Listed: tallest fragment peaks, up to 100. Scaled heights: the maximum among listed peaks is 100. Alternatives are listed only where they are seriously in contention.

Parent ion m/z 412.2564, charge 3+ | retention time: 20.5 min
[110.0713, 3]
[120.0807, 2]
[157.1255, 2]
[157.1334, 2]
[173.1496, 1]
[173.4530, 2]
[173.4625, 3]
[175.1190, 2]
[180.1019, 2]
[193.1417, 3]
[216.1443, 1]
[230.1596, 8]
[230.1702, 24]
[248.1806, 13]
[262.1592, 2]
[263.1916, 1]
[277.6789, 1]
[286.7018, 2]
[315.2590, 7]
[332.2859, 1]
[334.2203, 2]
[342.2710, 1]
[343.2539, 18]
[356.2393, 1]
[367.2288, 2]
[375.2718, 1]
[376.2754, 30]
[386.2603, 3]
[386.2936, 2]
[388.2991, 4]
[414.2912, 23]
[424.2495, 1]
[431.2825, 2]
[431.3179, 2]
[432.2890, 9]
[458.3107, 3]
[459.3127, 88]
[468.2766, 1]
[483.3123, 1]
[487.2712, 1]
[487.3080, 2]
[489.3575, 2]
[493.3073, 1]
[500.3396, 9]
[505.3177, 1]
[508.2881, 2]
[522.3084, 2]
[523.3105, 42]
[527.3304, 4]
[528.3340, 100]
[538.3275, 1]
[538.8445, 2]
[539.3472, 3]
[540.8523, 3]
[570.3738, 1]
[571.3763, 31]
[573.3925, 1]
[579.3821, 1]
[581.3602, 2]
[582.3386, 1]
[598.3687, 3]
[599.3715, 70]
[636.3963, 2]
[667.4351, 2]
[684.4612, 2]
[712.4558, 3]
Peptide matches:
* (tmt)-IANAIM(ox)K(tmt): 99%
Precursor mass error: -3.8 ppm
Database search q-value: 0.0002
Protein's organism: Homo sapiens
Order not fixed by the main ion series: none
Peak annotations:
y2-CH4SO^2 230.1596
tag ion 230.1702
y2^2 262.1592
a1 315.2590
b1 343.2539
y1 376.2754
a2 386.2936
b2 414.2912
y2-CH4SO 459.3127
a3 500.3396
y2 523.3105
b3 528.3340
a4 571.3763
b4-H2O 581.3602
b4-NH3 582.3386
b4 599.3715
y3 636.3963
a5 684.4612
b5 712.4558

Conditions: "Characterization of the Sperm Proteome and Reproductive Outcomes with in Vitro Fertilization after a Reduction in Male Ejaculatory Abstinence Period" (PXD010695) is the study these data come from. The sample analysed here came from Homo sapiens. Digestion was done with trypsin. Acquired on Orbitrap Fusion with HCD.